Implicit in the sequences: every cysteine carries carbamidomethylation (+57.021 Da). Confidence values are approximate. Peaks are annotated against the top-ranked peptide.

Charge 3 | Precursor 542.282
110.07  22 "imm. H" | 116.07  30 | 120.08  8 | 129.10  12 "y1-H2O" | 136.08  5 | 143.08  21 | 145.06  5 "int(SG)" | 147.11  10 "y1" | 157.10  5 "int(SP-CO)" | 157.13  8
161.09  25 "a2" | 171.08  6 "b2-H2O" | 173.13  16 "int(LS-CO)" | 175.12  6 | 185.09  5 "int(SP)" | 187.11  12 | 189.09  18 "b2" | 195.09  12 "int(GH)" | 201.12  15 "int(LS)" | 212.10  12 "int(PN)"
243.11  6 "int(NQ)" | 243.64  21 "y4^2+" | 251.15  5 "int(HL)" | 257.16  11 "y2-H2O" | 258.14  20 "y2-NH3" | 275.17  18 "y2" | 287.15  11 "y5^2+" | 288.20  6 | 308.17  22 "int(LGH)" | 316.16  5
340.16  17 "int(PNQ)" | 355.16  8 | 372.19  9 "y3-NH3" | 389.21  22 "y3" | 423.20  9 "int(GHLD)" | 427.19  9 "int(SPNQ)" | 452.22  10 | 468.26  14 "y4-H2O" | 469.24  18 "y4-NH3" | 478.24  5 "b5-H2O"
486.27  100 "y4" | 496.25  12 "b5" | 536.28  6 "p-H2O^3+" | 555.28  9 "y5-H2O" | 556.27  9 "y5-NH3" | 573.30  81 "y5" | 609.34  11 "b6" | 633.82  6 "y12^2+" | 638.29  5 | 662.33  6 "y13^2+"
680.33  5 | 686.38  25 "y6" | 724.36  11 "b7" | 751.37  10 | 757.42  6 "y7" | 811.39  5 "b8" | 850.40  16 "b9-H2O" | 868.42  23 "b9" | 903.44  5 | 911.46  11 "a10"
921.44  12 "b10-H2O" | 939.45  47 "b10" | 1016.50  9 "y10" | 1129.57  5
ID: STLGHLDSGALSPNQK
Conf.: 0.99
Matched intensity: 84%
Backbone bonds with an ion: 14 of 15
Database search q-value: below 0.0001
Order not fixed by the main ion series: S1-T2

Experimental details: Protease used: trypsin. Precursors were fragmented using HCD; instrument: Q Exactive.